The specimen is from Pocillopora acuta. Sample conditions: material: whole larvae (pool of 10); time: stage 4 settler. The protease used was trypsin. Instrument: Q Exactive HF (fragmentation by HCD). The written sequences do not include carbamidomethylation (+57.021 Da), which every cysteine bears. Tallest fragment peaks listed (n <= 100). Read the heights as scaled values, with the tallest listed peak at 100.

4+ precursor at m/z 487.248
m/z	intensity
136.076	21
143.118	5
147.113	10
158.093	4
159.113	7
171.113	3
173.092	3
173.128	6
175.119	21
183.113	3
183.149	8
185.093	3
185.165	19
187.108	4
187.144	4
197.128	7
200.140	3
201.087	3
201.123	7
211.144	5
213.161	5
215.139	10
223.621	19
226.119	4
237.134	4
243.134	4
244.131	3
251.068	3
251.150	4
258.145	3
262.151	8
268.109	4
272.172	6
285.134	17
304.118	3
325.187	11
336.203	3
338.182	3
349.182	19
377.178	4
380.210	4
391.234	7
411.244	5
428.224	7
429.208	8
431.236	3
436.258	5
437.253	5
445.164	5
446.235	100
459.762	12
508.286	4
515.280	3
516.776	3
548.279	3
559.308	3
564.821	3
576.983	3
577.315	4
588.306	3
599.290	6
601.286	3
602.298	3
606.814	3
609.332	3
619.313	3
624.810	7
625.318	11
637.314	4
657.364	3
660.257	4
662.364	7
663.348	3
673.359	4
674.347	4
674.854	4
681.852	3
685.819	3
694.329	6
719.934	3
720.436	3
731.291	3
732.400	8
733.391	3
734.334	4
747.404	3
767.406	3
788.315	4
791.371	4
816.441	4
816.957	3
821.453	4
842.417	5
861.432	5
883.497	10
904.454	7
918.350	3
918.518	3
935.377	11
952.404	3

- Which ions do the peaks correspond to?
  y1 175.119, y2 262.151, y3 349.182, y4 446.235, y4++ 223.621, y6 673.359, y8 883.497, b2 285.134, b3 445.164, b5 660.257, b6 731.291, b7 788.315, b8 935.377, b11++ 637.314, b12++ 694.329, y1-NH3 158.093, y4-H2O 428.224, y4-NH3 429.208, b8-NH3 918.350, b12-NH3++ 685.819, internal PLN 325.187

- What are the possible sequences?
  FHCTNAGFKPLNIPSSR
ID confidence: confident
Close rivals: none

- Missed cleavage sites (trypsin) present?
  No.